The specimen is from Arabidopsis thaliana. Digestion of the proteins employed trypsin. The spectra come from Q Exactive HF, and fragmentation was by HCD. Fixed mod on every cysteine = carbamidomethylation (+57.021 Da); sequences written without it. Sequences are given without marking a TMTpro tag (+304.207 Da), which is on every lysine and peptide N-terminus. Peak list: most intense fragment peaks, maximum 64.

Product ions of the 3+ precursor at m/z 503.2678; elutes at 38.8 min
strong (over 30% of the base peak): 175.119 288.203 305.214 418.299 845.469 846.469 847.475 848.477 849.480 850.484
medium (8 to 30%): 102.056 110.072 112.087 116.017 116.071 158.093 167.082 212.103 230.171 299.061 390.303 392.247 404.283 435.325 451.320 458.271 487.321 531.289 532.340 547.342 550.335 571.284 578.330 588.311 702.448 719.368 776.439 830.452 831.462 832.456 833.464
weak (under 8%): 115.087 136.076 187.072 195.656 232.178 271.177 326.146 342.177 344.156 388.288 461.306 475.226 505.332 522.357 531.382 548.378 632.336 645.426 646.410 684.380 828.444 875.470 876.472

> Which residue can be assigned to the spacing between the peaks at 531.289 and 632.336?
The gap equals 101.047 and corresponds to threonine (T), which has a residue mass of 101.048.

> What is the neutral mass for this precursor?
Take the m/z, subtract 1.00728, multiply what remains by 3, and you get 1506.782 Da.

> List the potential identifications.
LCPNSTGADIR
Conf.: confident
Alternatives: none

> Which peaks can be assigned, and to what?
ion	m/z
imm(R-NH3)	112.087
y1-NH3	158.093
y1	175.119
y2-NH3	271.177
y2	288.203
whole tag	305.214
a1	390.303
b1	418.299
y5	531.289
a2	550.335
b2	578.330
y6	632.336
y7	719.368

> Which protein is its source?
26S proteasome regulatory subunit 7 homolog A (RPT1A, Q9SSB5), residues 369 to 379 (not unique: other genes encoding it, 6).

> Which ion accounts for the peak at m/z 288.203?
The ion y2 accounts for m/z 288.203: the last 2 residues (IR), charge 1+.

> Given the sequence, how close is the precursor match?
We calculate m/z 503.2668, so the error is +2.0 ppm.